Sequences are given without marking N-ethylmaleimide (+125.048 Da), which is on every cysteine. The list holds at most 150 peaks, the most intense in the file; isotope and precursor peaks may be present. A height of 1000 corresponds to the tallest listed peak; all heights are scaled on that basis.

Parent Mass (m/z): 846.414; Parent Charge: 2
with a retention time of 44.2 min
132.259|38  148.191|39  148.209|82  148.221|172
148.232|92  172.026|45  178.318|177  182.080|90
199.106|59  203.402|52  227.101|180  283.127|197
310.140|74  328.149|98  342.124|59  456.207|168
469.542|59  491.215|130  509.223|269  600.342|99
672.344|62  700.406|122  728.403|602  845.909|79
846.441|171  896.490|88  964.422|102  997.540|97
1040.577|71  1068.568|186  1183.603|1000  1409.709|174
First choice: RSVSLGQPATADPETY (confident, 99%)
Elemental formula: C72H114N20O27
Matched intensity: 77%
Cleavages seen: 8 of 15
Measured neutral mass: 1690.813 Da
Cleavage: one end was not made by the enzyme
Interpreted peaks: b12+ (1183.60), b7+ (728.40), y4+ (509.22), y2+ (283.13), b11+ (1068.57), PE internal (227.10), b14+ (1409.71), PATAD internal (456.21), y4-H2O+ (491.22), a7+ (700.41), y9+ (964.42), b6+ (600.34), PET internal (328.15), b10+ (997.54), y1+ (182.08), b9+ (896.49), PET-H2O internal (310.14), a11+ (1040.58), PE-CO internal (199.11)

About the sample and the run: The study covers Yarrowia lipolytica and Rhodotorula toruloides. The sample: strain: IFO0880; material: cells; method: label-free data-dependent acquisition, Orbitrap Fusion Lumos. Protease for the digest: trypsin. Method used for fragmentation: HCD.